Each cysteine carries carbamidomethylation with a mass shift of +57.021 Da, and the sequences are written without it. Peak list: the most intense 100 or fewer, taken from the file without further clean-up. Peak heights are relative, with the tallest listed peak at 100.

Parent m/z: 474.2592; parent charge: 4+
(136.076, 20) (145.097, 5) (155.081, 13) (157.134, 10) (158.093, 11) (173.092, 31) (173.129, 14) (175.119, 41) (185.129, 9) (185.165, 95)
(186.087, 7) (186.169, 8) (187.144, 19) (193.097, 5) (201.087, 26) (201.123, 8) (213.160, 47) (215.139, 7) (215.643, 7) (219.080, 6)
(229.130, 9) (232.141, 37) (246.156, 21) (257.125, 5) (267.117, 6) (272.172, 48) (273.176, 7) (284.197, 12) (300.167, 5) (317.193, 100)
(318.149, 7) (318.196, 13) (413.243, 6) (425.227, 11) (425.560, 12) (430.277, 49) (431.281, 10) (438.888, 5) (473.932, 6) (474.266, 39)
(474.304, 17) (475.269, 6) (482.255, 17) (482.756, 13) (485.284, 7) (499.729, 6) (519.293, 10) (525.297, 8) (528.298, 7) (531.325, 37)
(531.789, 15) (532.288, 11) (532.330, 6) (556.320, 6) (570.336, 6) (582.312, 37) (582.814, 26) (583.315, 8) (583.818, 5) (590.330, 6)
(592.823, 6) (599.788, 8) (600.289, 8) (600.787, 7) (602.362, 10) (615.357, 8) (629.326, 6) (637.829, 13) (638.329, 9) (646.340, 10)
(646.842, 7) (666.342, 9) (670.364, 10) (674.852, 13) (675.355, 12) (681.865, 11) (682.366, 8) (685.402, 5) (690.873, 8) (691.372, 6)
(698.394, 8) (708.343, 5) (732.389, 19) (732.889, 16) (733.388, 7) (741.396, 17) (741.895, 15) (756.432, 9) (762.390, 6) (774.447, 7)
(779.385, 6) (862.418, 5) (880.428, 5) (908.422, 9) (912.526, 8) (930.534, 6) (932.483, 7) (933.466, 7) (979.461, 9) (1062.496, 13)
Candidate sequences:
1. VIAETGAGQHGVATATIAAR (prob. 99%)
Modified residues: none; Monoisotopic mass: 1893.0068 Da; Mass error: +0.5 ppm; Explained intensity: 56%; Protein: Tryptophan synthase beta chain (trpB, Q0K8H5); Protein positions: 109-128; Taxon: Cupriavidus necator; Precursor neutral mass: 1893.008 Da; Order not shown by the fragments: V1-I2, G6-H10, G11-V12, A13-T14
Peak identities: 317.193 (y(3)), 185.165 (a(2)), 430.277 (y(4)), 213.160 (b(2)), 175.119 (y(1)), 531.325 (y(5)), 173.092 (internal-AT), 201.087 (internal-AE), 246.156 (y(2)), 732.389 (y(16)-H2O++), 187.144 (internal-TI-CO), 741.396 (y(16)++), 732.889 (y(16)-H2O++ isotope), 741.895 (y(16)++ isotope), 155.081 (internal-AT-H2O), 318.196 (y(3) isotope), 637.829 (b(14)-H2O++), 284.197 (b(3)), 681.865 (y(15)-H2O++), 158.093 (y(1)-NH3), 157.134 (internal-IA-CO), 602.362 (y(6)), 431.281 (y(4) isotope), 185.129 (internal-IA), 756.432 (y(8)-H2O), 229.130 (y(2)-NH3), 638.329 (b(14)-H2O++ isotope), 682.366 (y(15)-H2O++ isotope), 186.169 (a(2) isotope), 690.873 (y(15)++), 525.297 (y(11)-H2O++), 912.526 (y(10)-H2O), 215.139 (internal-TI), 774.447 (y(8)), 733.388 (y(16)-H2O++ 2nd isotope), 186.087 (internal-GQ), 532.330 (y(5) isotope), 930.534 (y(10)), 691.372 (y(15)++ isotope), 413.243 (b(4)), 685.402 (y(7)-H2O), 257.125 (internal-AGQ), 145.097 (internal-AT-CO), 300.167 (y(3)-NH3)
Probably co-isolated: RATVGANYAFGPAK, charge 3, m/z 474.92; its peaks: 485.284 (b(5)), 519.293 (y(5)), 556.320 (b(6)), 590.330 (y(6)), 670.364 (b(7))

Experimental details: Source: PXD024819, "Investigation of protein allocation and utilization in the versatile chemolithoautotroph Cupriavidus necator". The sample analysed here came from Cupriavidus necator H16. The study asks how the chemolithoautotroph Cupriavidus necator H16 allocates its proteome across growth conditions. Cells were grown in chemostats limited by fructose, formate, succinate or ammonium, with the dilution (growth) rate raised stepwise from 0.05 to 0.25 per hour. Steady-state proteomes were quantified label-free and used to constrain a resource balance analysis model. Bead-beating lysis in urea/TEAB, DTT reduction, chloroacetamide alkylation, Lys-C and trypsin digestion, SPE cleanup; nanoLC C18 (50 cm) 90 min gradient on Q Exactive HF, data-dependent top-8 acquisition, label-free. Conditions of this sample: strain: H16 (DSM 428); genome: GCA_000009285.2; material: whole cells; setting: chemostat steady state; medium: minimal medium, ammonium limitation (fructose carbon source); dilution rate: 0.20 per hour. The peptides come from proteins digested with trypsin. Spectra from Q Exactive HF, fragmentation method HCD.